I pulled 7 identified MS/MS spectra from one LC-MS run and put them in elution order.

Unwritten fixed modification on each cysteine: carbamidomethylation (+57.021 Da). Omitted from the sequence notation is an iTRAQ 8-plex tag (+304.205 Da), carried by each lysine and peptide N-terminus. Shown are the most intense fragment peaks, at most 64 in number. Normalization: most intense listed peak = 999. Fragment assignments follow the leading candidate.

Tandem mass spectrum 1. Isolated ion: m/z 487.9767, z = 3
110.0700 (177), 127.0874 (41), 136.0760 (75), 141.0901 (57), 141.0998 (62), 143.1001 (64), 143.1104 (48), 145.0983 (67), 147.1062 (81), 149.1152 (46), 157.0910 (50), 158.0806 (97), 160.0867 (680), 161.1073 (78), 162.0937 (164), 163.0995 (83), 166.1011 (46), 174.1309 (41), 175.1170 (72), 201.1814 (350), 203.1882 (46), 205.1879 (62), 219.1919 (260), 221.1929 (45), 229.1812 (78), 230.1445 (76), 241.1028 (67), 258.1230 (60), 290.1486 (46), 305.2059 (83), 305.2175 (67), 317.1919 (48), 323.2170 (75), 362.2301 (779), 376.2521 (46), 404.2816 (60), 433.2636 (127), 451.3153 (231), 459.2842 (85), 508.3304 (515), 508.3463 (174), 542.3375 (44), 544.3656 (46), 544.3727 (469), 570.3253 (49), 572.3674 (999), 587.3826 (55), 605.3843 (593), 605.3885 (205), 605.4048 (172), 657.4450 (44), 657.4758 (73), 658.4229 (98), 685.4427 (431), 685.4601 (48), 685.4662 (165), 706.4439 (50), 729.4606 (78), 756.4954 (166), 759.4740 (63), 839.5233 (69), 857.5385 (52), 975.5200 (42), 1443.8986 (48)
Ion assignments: 572.37 [b3]; 362.23 [b1]; 544.37 [a3]; 451.32 [y1]; 605.39 [y3]; 508.35 [y2]; 756.50 [b5]; 459.28 [b2]; 839.52 [b6-H2O]; 759.47 [y5-H2O]; 587.38 [y3-H2O]; 857.54 [b6]; 706.44 [y4]; 685.46 [b4]; 542.34 [y8-NH3++]
Putative peptide: GPILATPGK
Reliability: 99%
Error: -6.4 ppm
Protein: Treacle protein (Tcof1, O08784)
Location: 319-327

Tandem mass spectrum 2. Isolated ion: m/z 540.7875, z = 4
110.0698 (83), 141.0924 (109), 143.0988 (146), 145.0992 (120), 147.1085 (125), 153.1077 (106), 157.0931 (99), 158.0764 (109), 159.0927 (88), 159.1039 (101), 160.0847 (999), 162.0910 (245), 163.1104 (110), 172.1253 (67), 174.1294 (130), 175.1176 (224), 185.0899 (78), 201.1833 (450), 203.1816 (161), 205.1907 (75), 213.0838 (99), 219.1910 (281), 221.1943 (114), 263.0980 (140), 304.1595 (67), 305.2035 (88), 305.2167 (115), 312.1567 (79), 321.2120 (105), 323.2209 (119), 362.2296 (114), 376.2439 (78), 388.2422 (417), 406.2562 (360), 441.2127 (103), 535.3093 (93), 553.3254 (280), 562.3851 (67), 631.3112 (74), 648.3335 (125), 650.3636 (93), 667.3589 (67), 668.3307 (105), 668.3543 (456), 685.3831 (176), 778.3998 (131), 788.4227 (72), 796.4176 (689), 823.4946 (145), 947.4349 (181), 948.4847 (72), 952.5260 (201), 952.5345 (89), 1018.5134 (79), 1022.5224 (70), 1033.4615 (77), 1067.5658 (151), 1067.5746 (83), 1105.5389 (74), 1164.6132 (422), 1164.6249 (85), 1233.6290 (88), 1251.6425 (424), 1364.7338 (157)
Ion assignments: 796.42 [b4]; 668.35 [b3]; 1251.64 [y8]; 1164.61 [y7]; 406.26 [b1]; 553.33 [b2]; 175.12 [y1]; 1364.73 [y9]; 1067.57 [y6]; 823.49 [y4]; 778.40 [b4-H2O]; 535.31 [b2-H2O]; 952.53 [y5]; 1233.63 [y8-H2O]; 304.16 [y2]
Putative peptide: TFDQLSPDESKER
Reliability: 99%
Error: -5.1 ppm
Protein: Reticulocalbin-1 (Rcn1, Q05186)
Location: 65-77

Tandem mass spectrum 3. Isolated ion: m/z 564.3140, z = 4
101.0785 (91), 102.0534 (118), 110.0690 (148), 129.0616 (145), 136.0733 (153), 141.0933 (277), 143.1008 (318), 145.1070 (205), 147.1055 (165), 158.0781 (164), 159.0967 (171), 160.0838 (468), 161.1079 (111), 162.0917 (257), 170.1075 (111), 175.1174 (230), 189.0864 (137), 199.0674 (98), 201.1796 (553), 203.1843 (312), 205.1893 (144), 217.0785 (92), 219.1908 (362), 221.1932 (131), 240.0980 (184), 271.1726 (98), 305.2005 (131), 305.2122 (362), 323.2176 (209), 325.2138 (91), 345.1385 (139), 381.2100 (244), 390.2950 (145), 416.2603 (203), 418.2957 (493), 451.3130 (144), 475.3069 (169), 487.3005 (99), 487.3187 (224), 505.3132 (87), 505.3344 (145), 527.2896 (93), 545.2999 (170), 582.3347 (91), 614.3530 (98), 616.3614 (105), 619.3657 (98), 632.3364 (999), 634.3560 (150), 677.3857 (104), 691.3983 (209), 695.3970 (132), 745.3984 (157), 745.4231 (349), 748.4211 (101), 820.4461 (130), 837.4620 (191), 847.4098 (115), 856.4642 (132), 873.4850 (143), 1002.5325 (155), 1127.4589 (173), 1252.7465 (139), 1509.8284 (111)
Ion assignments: 632.34 [y5]; 418.30 [b1]; 305.21 [cleaved tag]; 745.42 [y6]; 175.12 [y1]; 487.32 [b2-H2O]; 691.40 [b4]; 416.26 [y3]; 545.30 [y4]; 1002.53 [y8]; 505.33 [b2]; 390.30 [a1]; 873.49 [y7]; 1252.75 [b6]; 856.46 [y7-NH3]; 820.45 [b5]; 1509.83 [b8]; 616.36 [b3-H2O]; 748.42 [int(EGEK)]; 271.17 [y2-NH3]; 527.29 [y4-H2O]
Putative peptide: LSEGEKEQISEQLR
Reliability: 99%
Error: -7.0 ppm
Protein: Microtubule-actin cross-linking factor 1, isoforms 1/2/3/4 (Macf1, Q9QXZ0)
Location: 1499-1512

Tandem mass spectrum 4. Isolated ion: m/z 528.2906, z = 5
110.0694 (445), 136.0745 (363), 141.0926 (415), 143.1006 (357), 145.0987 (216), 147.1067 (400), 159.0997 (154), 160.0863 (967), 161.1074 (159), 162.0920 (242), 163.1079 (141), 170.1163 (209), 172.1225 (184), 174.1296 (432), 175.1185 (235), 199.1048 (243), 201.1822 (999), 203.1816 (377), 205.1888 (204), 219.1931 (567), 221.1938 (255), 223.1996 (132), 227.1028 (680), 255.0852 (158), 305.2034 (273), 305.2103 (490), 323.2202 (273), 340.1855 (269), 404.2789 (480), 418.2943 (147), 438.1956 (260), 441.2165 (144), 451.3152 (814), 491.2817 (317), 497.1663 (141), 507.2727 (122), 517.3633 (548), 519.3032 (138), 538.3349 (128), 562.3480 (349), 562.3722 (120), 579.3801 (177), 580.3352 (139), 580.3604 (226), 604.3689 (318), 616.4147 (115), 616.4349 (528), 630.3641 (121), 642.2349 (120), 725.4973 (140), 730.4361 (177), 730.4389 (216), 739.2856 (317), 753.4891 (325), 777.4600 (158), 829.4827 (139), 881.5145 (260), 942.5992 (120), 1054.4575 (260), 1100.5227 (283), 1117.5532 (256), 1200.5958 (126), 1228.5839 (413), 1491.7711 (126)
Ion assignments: 451.32 [y1]; 517.36 [b2]; 616.43 [b3]; 305.21 [cleaved tag]; 404.28 [b1]; 110.07 [imm. H]; 562.35 [y2-NH3]; 753.49 [b4]; 340.19 [int(PEL)]; 438.20 [int(PPQD)]; 579.38 [y2]; 725.50 [a4]; 538.33 [b7++]; 1491.77 [b11]; 642.23 [int(PQDGED)]
Putative peptide: VLVHPPQDGEDEPELVQK
Reliability: 90%
Error: -4.0 ppm
Protein: ATP-dependent Clp protease proteolytic subunit, mitochondrial (Clpp, O88696)
Location: 240-257

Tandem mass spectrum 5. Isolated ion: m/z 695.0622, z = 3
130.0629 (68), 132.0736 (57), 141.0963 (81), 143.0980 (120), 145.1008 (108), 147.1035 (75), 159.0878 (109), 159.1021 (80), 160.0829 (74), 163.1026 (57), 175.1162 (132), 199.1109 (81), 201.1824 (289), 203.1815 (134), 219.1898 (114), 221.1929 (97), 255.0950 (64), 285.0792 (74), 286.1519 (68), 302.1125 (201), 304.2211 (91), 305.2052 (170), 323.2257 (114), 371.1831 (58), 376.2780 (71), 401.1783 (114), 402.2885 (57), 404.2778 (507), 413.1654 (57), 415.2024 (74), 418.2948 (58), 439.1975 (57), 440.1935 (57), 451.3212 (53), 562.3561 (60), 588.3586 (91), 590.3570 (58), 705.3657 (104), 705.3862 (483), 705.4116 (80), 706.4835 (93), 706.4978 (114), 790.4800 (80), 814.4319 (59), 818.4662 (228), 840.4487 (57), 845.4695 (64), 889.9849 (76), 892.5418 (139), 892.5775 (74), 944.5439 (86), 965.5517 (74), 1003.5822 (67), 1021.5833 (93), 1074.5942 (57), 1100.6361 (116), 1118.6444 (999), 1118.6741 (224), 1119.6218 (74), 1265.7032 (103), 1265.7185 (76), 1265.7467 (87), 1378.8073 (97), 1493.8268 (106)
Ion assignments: 1118.64 [y7]; 404.28 [b1]; 705.39 [b3]; 818.47 [b4]; 302.11 [int(WD)]; 892.54 [y5]; 175.12 [y1]; 1100.64 [y7-H2O]; 159.09 [imm. W]; 1493.83 [y10]; 1378.81 [y9]; 1021.58 [y6]; 706.48 [y3]; 1265.72 [y8]; 965.55 [b5]; 376.28 [a1]; 1003.58 [y6-H2O]; 562.36 [a2]; 590.36 [b2]; 413.17 [int(PEAD)]; 840.45 [y11++]
Putative peptide: VWDLFPEADKVR
Reliability: 99%
Error: -3.6 ppm
Protein: Eukaryotic translation initiation factor 3 subunit C (Eif3c, Q8R1B4)
Location: 763-774

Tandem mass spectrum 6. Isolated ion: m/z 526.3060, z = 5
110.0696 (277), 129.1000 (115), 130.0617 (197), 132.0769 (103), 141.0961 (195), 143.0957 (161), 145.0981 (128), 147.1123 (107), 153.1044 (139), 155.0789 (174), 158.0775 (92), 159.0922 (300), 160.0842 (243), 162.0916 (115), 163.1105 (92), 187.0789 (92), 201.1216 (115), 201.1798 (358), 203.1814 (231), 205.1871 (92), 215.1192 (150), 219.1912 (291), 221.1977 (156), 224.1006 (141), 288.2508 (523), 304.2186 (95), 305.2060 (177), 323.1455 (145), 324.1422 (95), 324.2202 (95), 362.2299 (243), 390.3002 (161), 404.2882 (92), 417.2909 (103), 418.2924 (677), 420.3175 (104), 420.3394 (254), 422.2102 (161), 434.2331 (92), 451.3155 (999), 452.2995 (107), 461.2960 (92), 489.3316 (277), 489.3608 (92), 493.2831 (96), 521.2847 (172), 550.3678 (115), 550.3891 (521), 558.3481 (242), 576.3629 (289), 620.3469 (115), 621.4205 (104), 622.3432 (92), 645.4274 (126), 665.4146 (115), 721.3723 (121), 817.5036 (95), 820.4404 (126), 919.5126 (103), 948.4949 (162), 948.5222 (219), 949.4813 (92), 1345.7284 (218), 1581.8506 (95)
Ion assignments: 451.32 [y1]; 418.29 [b1]; 550.39 [y2]; 159.09 [imm. W]; 576.36 [b3]; 489.33 [b2]; 110.07 [imm. H]; 558.35 [b3-H2O]; 948.52 [b6]; 1345.73 [b10]; 390.30 [a1]; 422.21 [int(VNAH)]; 323.15 [int(NAH)]; 1581.85 [b12]
Putative peptide: IASWADIVNAHVVPGSGVVK
Reliability: 90%
Error: -4.6 ppm
Protein: Uridine 5'-monophosphate synthase (Umps, P13439)
Location: 333-352

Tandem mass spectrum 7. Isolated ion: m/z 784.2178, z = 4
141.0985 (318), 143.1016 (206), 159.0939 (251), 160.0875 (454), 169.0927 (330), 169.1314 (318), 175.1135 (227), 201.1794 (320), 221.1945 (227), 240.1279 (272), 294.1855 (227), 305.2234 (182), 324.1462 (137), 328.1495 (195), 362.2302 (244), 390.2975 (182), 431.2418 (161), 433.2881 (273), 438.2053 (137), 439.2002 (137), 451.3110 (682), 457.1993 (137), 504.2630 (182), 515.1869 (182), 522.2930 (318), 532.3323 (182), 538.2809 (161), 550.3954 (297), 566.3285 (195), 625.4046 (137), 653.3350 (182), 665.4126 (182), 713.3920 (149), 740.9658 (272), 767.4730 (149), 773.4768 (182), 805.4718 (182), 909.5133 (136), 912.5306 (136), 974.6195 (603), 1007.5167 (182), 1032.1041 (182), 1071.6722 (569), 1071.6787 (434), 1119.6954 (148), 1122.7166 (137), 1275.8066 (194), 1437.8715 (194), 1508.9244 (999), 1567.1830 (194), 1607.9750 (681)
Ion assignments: 1508.92 [b13]; 451.31 [y1]; 1607.98 [b14]; 974.62 [y6]; 1071.67 [y7]; 522.29 [int(PPVLD)]; 550.40 [y2]; 362.23 [b1]; 1437.87 [b12]; 1032.10 [b19++]; 532.33 [b3]; 665.41 [y3]; 773.48 [b6]
Putative peptide: GVAGALRPLLQGAVPAASEPPVLDVK
Reliability: 90%
Error: -2.0 ppm
Protein: Cytochrome b-c1 complex subunit Rieske, mitochondrial (Uqcrfs1, Q9CR68)
Location: 21-46

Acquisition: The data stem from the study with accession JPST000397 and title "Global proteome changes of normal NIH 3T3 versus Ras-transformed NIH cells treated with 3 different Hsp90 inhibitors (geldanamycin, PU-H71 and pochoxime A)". Taxonomy: Mus musculus. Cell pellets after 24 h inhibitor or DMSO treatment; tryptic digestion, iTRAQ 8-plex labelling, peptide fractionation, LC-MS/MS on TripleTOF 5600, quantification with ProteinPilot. Recorded for this sample: material: cultured fibroblast cells; time: 24 h treatment; medium: DMEM with 10% fetal bovine serum; mixed in run: normal NIH-3T3 and Ras-transformed NIH-3T3 cells treated with vehicle (DMSO), geldanamycin, PU-H71 or pochoxime A. The sample was digested using trypsin. The instrument in this experiment was TripleTOF 5600.